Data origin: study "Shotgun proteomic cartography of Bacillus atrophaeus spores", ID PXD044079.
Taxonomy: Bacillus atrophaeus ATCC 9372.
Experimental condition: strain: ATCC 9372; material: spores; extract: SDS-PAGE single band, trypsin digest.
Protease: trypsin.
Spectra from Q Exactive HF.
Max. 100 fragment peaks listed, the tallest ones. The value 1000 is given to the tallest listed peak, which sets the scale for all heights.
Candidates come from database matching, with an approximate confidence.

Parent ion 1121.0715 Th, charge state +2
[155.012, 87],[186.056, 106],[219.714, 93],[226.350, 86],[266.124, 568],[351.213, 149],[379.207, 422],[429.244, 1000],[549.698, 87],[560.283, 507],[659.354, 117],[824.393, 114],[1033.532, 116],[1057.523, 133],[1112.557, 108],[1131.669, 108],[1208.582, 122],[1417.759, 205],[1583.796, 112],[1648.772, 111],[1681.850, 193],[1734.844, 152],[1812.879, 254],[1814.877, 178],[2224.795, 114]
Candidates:
#1 AGHIKSDDGVLDFNIVMPNAK - 0.90
Modified residues: none
Elemental formula: C98H157N27O31S
Precursor error: +1.1 ppm
Cleavages seen: 8 of 20
Measured neutral mass: 2240.128 Da
Residues the ladder does not order: A1-H3, S6-D8, G9-D12, F13-I15, P18-K21
Peak assignments:
- 429.244: y4
- 560.283: y5
- 659.354: y6
- 1033.532: y9
- 1417.759: y13
- 1734.844: y16
- 266.124: b3
- 379.207: b4
- 824.393: b8
- 1208.582: b12
- 1681.850: b16
- 1812.879: b17
- 351.213: a4
- 1112.557: parent-NH3++